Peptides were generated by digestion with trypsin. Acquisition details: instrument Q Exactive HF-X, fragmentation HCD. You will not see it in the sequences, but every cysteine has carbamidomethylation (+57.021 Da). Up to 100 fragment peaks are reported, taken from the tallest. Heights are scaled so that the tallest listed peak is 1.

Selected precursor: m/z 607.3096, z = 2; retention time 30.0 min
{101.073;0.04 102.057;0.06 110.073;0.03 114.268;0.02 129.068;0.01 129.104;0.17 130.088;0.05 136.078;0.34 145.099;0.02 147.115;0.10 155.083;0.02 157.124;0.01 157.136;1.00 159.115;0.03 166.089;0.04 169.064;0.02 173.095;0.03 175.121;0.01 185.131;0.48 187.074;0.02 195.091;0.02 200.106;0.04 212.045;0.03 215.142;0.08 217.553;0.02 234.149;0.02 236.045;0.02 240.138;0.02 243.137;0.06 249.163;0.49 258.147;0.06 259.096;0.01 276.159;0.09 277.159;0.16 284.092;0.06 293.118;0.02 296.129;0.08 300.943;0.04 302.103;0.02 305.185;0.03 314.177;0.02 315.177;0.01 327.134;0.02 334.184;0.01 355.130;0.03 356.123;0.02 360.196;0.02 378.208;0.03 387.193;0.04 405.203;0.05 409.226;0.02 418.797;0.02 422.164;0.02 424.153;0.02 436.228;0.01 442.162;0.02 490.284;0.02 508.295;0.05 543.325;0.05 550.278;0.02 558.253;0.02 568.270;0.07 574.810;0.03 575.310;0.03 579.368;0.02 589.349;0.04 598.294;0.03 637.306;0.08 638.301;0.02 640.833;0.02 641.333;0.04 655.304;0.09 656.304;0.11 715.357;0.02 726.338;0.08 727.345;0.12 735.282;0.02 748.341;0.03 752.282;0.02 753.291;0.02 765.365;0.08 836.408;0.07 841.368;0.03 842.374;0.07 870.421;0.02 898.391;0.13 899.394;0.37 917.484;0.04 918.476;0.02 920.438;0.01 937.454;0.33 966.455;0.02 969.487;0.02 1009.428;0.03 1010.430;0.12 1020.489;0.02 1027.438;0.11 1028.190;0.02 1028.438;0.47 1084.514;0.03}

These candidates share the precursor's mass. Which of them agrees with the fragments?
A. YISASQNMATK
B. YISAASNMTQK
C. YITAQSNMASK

Option C, YITAQSNMASK. How many b and y ions does each candidate match? 3 for A, 3 for B and 10 for C.

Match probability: 99%
Peak labels: 147.115 y1, 234.149 y2, 305.185 y3, 436.228 y4, 550.278 y5, 637.306 y6, 765.365 y7, 836.408 y8, 937.454 y9, 277.159 b2, 378.208 b3, 129.104 y1-H2O, 130.088 y1-NH3, 748.341 y7-NH3, 360.196 b3-H2O, 249.163 a2, 101.073 immonium Q, 136.078 immonium Y
Probably mixed in: ALEGDASYEEK/2 at m/z 606.28, with 185.131 b2, 276.159 y2, 314.177 b3, 405.203 y3, 568.270 y4, 655.304 y5, 726.338 y6, 841.368 y7, 898.391 y8, 1027.438 y9